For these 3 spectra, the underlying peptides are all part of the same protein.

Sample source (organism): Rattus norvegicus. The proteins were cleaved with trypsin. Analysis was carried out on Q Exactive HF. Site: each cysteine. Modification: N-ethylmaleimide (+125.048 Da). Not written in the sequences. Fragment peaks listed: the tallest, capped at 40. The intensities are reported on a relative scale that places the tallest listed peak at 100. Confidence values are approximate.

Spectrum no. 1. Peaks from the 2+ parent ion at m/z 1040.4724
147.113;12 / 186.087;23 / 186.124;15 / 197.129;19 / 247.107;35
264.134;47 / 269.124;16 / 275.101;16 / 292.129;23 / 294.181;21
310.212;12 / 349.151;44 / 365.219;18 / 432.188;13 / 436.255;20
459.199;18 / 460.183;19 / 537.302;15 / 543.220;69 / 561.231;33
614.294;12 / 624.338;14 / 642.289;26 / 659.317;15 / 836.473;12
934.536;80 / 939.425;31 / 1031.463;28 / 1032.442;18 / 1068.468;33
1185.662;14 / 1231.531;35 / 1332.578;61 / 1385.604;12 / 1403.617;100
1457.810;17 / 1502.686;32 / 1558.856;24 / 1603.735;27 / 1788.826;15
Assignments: 147.11 (y1), 294.18 (y2), 365.22 (y3), 436.26 (y4), 537.30 (y5), 624.34 (y6), 939.43 (y8), 1068.47 (y9), 1231.53 (y10), 1332.58 (y11), 1403.62 (y12), 1502.69 (y13), 1603.74 (y14), 1788.83 (y16), 292.13 (b2), 349.15 (b3), 1385.60 (y12-H2O), 275.10 (b2-NH3), 459.20 (b4-H2O), 460.18 (b4-NH3), 561.23 (b5-NH3), 659.32 (b6-H2O), 264.13 (a2), 1031.46 (parent-H2O^2), 186.09 (int. GQ)
Best candidate: QYGQTVATYESCSTAAFK
Estimated probability: 0.99
Other contenders: nothing close

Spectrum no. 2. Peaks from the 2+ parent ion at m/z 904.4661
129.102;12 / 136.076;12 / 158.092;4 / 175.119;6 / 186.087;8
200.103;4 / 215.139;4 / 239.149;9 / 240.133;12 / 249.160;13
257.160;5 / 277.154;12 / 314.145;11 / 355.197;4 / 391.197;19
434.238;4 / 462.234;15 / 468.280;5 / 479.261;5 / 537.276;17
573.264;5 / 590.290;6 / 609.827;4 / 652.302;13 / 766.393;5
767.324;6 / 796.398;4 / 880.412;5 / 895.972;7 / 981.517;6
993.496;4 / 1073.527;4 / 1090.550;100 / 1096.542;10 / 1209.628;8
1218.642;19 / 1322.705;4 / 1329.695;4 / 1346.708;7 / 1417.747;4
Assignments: 175.12 (y1), 537.28 (y4), 652.30 (y5), 767.32 (y6), 880.41 (y7), 993.50 (y8), 1090.55 (y9), 1218.64 (y10), 609.83 (y10^2), 1346.71 (y11), 1417.75 (y12), 766.39 (y13^2), 277.15 (b2), 391.20 (b3), 462.23 (b4), 590.29 (b5), 158.09 (y1-NH3), 1073.53 (y9-NH3), 573.26 (b5-NH3), 249.16 (a2), 434.24 (a4), 186.09 (int. NA), 200.10 (int. AQ), 257.16 (int. QK), 314.15 (int. NAQ), 136.08 (imm. Y)
Best candidate: YLNAQKPLLDDSQFR
Estimated probability: 0.90
Other contenders: nothing close

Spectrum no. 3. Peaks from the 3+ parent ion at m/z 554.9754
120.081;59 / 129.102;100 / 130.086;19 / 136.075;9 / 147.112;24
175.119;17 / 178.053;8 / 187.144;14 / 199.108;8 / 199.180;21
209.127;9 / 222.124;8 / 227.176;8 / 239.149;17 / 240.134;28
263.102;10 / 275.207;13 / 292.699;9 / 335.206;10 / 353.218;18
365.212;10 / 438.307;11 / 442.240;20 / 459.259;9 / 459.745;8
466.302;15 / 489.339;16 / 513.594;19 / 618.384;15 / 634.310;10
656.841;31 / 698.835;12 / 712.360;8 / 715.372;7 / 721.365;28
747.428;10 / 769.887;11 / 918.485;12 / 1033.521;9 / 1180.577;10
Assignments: 147.11 (y1), 275.21 (y2), 489.34 (y4), 618.38 (y5), 747.43 (y6), 918.49 (y8), 459.75 (y8^2), 1033.52 (y9), 1180.58 (y10), 129.10 (y1-H2O), 130.09 (y1-NH3), 365.21 (y6-H2O^2), 239.15 (b2-H2O), 240.13 (b2-NH3), 120.08 (b2-H2O^2), 353.22 (b3-NH3), 466.30 (b4-NH3), 199.18 (int. LI-CO), 227.18 (int. LI), 263.10 (int. FD)
Best candidate: QKLIFDGNEETLKK
Estimated probability: 0.99
Other contenders: nothing close

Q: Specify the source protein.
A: Carnitine O-palmitoyltransferase 2, mitochondrial (Cpt2, P18886).

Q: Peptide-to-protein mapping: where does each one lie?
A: YLNAQKPLLDDSQFR (64-78), QKLIFDGNEETLKK (304-317), QYGQTVATYESCSTAAFK (478-495).

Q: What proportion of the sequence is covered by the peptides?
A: 47 of 658 residues, which is 7%.